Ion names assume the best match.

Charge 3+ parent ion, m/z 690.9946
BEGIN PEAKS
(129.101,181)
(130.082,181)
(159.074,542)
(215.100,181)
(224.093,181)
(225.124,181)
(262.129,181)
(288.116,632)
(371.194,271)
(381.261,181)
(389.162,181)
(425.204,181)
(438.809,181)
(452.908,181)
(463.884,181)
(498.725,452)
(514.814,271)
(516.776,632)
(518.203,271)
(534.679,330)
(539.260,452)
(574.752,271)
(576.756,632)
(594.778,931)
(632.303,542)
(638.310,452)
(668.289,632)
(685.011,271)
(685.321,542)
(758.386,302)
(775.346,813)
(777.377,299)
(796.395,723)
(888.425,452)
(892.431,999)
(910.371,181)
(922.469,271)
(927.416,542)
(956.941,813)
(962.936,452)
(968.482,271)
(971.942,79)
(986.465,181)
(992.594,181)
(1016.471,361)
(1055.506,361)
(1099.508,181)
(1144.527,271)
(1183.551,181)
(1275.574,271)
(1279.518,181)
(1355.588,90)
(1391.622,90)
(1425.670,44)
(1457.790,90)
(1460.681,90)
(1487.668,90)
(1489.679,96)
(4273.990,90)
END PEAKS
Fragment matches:
- 425.204: y3 +YDK
- 668.289: y5 +EN
- 796.395: y6 +K
- 927.416: y7 +M
- 1183.551: y9 +QQ
- 1425.670: y11 +EL
- 777.377: y12²⁺ +K
- 892.431: y14²⁺ +TE
- 956.941: y15²⁺ +E
- 159.074: b2 +SA
- 288.116: b3 +E
- 389.162: b4 +T
- 518.203: b5 +E
- 775.346: b7 +KE
- 888.425: b8 +L
- 1016.471: b9 +Q
- 1144.527: b10 +Q
- 1275.574: b11 +M
- 638.310: b11²⁺
- 962.936: b16²⁺
- 129.101: y1-H2O
- 685.321: prec-NH3³⁺
Proposed peptides:
1) SAETEKELQQMKENYDK, 99%
PTMs: none | Chemical formula: C86H139N23O34S | Precursor mass error: +2.1 ppm | Matched intensity: 51% | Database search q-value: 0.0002 | Precursor neutral mass: 2069.962 Da

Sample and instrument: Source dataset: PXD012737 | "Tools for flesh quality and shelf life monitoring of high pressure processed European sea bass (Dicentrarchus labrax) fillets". Taxonomy: Dicentrarchus labrax. Recorded for this sample: run type: pooled QC. Cleaved with trypsin. Spectra were acquired on TripleTOF 5600.